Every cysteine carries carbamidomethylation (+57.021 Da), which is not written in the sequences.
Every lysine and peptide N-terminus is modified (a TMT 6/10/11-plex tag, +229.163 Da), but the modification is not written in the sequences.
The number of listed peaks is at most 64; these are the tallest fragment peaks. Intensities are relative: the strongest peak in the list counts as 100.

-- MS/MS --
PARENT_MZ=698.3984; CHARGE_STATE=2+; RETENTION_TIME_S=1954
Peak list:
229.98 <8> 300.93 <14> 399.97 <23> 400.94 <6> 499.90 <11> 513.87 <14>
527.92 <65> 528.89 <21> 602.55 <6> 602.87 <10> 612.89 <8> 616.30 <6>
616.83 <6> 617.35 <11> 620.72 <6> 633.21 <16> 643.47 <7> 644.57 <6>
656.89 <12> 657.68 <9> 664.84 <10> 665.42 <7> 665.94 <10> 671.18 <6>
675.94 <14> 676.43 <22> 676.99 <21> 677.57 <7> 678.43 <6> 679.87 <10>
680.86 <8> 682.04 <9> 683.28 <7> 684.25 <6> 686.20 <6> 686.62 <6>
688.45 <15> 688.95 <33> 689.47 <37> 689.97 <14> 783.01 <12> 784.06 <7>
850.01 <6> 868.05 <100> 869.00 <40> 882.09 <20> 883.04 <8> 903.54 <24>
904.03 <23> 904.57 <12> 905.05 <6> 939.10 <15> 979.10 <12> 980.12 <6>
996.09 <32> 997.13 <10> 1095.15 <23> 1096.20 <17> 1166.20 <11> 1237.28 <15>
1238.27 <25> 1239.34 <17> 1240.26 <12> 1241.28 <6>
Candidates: {"AVQPGTVGPQGR": "98%"}
Calculated monoisotopic mass: 1394.7833 Da; Explained intensity: 52%; Bonds covered: 7 of 11; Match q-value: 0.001; Protein match: Collagen alpha-2(IV) chain (COL4A2, P08572); Protein's organism: Homo sapiens
Fragment annotation: 868.05 (y9), 527.92 (b3), 869.00 (y9 iso1), 688.95 (prec-H2O 2+), 996.09 (y10), 399.97 (b2), 1095.15 (y11), 528.89 (b3 iso1), 882.09 (b7), 1096.20 (y11 iso1), 939.10 (b8), 513.87 (y5), 300.93 (b1), 783.01 (b6), 979.10 (y10-NH3), 499.90 (a3), 997.13 (y10 iso1), 682.04 (b5), 612.89 (y6), 883.04 (b7 iso1), 784.06 (b6 iso1), 980.12 (y10-NH3 iso1), 850.01 (y9-H2O), 400.94 (b2 iso1)

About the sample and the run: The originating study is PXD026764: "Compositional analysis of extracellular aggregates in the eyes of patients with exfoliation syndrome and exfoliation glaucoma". The sample is from Homo sapiens. Experimental condition: material: lens capsule; fraction: 21% acetonitrile elution step. Protein digestion was performed with trypsin. The mass spectrometer used was Orbitrap Fusion, with CID as the fragmentation method. Fragment masses are of low resolution, good to about 0.5 m/z.